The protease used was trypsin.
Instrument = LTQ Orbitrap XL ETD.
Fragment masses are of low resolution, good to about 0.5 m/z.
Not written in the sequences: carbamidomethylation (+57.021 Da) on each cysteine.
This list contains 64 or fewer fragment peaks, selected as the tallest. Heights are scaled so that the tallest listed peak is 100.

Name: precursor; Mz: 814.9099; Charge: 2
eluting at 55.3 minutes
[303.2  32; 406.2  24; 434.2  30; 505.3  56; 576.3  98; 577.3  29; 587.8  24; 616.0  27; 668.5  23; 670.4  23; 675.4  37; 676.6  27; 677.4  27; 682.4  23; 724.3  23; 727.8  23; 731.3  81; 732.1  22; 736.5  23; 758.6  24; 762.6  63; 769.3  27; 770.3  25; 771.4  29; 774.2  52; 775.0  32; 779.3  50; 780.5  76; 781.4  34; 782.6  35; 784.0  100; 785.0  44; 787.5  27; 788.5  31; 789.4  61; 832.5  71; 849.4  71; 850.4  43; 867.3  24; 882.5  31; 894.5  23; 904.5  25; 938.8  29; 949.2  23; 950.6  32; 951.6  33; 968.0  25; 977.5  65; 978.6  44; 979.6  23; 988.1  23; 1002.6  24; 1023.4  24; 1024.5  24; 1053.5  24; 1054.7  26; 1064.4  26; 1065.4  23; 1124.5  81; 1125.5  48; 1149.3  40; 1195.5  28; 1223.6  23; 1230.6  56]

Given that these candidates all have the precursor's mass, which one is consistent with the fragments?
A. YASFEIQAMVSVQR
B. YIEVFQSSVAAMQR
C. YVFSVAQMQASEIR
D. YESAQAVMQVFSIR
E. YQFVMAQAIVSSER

B

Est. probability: 99%
What each peak is: 303.2: y2 | 406.2: b3 | 434.2: y3 | 505.3: y4 or b4 | 576.3: y5 | 577.3: y5 iso1 | 675.4: y6 | 762.6: y7 | 780.5: b6 | 781.4: b6 iso1 | 849.4: y8 | 850.4: y8 iso1 | 867.3: b7 | 977.5: y9 | 978.6: y9 iso1 | 1053.5: b9 | 1124.5: y10 | 1125.5: y10 iso1 | 1195.5: b11 | 1223.6: y11